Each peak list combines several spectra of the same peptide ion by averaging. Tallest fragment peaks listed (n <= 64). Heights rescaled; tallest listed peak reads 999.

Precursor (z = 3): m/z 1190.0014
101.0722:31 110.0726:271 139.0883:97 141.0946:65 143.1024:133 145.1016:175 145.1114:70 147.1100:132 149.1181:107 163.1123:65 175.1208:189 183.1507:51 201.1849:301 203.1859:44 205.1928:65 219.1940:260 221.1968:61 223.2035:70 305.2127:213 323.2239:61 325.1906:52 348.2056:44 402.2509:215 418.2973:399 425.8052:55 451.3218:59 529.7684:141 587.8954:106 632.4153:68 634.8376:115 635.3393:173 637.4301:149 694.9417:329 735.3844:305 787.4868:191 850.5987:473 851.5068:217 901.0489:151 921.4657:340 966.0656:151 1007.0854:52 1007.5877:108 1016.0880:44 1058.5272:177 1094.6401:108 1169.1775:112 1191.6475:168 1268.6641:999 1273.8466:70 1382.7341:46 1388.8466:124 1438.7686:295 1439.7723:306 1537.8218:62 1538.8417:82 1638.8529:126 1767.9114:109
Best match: [iTRAQ8plex]-LK[iTRAQ8plex]PLNVN[Deamidated]GQQVETVGIPIHWGFEGVAR, 0.99
Modified residues: an iTRAQ 8-plex tag on the N-terminus, an iTRAQ 8-plex tag on K2 and deamidation on N7
Calculated mass: 3566.9823 Da
Share of listed intensity explained: 73%
Species: Escherichia coli
Residues the ladder does not order: P3-N5, G8-Q9, G15-I16, P17-I18, G21-E23, G24-A26
Interpreted peaks: 101.0722 (immonium Q), 110.0726 (immonium H), 175.1208 (y1), 305.2127 (cleaved tag), 325.1906 (int. PLN), 348.2056 (int. PIH), 402.2509 (y4), 418.2973 (b1), 425.8052 (b2++), 529.7684 (y9++), 587.8954 (b5++), 634.8376 (y11++), 635.3393 (y11++ isotope), 637.4301 (b6++), 694.9417 (b7++), 735.3844 (y7), 787.4868 (b9++), 850.5987 (b2), 851.5068 (b10++), 901.0489 (b11++), 921.4657 (y8), 1007.0854 (b13-H2O++), 1007.5877 (b13-NH3++), 1016.0880 (b13++), 1058.5272 (y9), 1268.6641 (y11), 1273.8466 (b6), 1388.8466 (b7), 1438.7686 (y13), 1439.7723 (y13 isotope), 1537.8218 (y14), 1538.8417 (y14 isotope), 1638.8529 (y15), 1767.9114 (y16)

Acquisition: Sample source (organism): Escherichia coli. The fragmentation method was HCD.